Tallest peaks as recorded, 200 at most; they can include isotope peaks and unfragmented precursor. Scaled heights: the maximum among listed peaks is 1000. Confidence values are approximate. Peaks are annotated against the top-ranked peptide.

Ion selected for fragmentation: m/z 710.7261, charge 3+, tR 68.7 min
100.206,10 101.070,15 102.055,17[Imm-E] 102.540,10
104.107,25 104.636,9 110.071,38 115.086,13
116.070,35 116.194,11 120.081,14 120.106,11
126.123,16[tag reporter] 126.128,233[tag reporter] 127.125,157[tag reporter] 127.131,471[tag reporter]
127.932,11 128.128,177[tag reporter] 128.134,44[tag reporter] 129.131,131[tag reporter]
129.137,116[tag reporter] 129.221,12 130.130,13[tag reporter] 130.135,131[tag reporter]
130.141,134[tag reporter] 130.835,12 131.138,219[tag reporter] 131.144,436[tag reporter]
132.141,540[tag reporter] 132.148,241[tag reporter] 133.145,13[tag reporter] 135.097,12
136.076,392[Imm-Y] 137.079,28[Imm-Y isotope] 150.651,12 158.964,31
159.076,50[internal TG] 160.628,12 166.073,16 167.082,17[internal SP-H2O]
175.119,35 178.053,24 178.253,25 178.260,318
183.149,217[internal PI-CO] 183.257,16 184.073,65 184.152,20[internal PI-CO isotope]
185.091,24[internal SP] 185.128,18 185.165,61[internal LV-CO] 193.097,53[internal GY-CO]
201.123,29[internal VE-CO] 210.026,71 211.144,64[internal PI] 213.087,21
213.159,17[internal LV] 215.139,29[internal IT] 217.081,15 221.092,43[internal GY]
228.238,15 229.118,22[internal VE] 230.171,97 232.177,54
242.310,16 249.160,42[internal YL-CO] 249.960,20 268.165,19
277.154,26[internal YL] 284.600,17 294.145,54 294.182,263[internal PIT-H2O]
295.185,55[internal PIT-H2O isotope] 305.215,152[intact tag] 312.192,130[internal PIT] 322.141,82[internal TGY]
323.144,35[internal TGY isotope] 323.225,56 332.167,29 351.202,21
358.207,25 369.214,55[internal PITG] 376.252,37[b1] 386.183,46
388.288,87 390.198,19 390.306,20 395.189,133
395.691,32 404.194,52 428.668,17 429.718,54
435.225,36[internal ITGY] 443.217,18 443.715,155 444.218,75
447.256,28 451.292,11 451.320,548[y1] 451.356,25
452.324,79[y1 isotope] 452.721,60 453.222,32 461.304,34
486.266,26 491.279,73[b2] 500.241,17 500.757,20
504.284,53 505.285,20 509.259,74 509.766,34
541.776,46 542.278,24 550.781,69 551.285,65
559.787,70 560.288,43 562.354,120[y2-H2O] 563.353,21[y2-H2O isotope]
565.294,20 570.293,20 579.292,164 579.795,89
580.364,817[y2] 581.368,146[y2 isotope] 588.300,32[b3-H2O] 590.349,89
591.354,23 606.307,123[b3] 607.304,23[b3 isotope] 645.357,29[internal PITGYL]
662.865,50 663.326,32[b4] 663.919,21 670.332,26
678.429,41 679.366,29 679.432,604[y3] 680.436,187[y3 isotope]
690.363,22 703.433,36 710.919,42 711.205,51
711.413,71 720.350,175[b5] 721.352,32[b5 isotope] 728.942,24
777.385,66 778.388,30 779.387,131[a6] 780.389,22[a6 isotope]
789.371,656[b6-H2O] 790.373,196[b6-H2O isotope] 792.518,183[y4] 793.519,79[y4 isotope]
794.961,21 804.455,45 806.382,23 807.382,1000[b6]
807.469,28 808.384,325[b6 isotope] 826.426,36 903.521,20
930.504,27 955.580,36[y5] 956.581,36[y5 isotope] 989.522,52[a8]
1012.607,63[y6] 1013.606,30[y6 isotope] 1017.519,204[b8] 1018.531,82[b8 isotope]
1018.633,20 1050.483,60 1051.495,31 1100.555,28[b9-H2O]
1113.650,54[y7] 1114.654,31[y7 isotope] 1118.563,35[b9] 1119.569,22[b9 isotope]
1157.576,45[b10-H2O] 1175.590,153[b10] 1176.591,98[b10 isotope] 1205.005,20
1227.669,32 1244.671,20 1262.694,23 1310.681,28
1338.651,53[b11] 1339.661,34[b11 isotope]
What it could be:
  [TMTpro]-ADDGGSPITGYLVEK[TMTpro] | confident, 99%
Calculated monoisotopic mass: 2129.1501 Da; Matched intensity: 74%; Species: Mus musculus; Observed mass: 2129.156 Da; Specificity: one end was not made by the enzyme; Stretches of unproven order: P7-I8

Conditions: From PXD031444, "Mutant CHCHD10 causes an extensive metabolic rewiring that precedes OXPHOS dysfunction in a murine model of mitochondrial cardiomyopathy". Material from Mus musculus was analysed. Experimental condition: material: heart. The peptides come from proteins digested with trypsin. Which instrument and fragmentation? Orbitrap Fusion Lumos and HCD.